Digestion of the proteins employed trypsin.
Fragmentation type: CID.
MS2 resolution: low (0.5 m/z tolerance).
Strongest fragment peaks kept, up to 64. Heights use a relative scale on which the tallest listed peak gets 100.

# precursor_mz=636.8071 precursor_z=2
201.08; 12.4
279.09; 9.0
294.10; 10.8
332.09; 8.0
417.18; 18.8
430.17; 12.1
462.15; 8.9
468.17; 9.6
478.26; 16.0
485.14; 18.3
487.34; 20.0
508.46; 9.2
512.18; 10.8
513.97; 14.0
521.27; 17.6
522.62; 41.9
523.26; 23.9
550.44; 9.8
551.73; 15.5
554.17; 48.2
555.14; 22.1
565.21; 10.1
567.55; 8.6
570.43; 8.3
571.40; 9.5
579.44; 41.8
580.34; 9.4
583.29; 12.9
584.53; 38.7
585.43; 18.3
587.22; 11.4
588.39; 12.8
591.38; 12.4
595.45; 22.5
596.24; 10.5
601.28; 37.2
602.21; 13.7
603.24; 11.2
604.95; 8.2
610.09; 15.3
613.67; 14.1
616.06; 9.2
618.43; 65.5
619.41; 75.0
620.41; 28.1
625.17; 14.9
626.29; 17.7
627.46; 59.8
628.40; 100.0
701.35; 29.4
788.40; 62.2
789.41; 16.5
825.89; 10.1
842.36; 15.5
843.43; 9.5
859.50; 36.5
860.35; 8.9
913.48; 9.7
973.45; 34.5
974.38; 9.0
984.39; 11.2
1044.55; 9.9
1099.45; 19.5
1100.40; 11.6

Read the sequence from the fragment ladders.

In neutral form, the 2+ precursor at m/z 636.8071 has a mass of 1271.600 Da.

For the y series, read from the C-terminus and start from water plus a proton (19.018):
y ion 417.18: +398.16 = an unresolved gap
y ion 554.17: +136.99 = H
y ion 701.35: +147.18 = F
y ion 788.40: +87.05 = S
y ion 859.50: +71.10 = A
y ion 973.45: +113.95 = N
y ion 1044.55: +71.10 = A
Delta (MH+ - last y): 228.06 = a gap that could be D + L/I, or E + V, or M + P, or N + N

b ladder from the N-terminus, baseline proton = 1.007:
b ion 485.14: +484.13 = an unresolved gap
b ion 984.39: +499.25 = an unresolved gap
From the final b ion to the full peptide (MH+, water subtracted): 270.21 = a gap that could be N + R

Across the two ladders, b 984.39 to the complement of y 417.18: 127.96 = K/Q

What the steps support is <gap 228.06>ANASFH(K/Q)<gap 270.21>; they leave the rest open.

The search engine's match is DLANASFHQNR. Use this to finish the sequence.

228.06: DL, 228.111 by calculation
270.21: NR, 270.144 by calculation
Total: 1271.601 Da calculated, 1271.600 Da from the precursor.

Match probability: 99%
Fragment annotation: y6 (788.40); precursor-H2O 2+ (627.46); y4 (554.17); y9 2+ (522.62); y10 2+ (579.44); y7 (859.50); y8 (973.45); y5 (701.35); y4 13C (555.14); y8 2+ (487.34); y3 (417.18); b5 (485.14); y6 13C (789.41); y7-NH3 (842.36); a2 (201.08); y7 2+ (430.17); b9 (984.39); y9 (1044.55); b5-NH3 (468.17); y7-NH3 13C (843.43); y8 13C (974.38); y7 13C (860.35)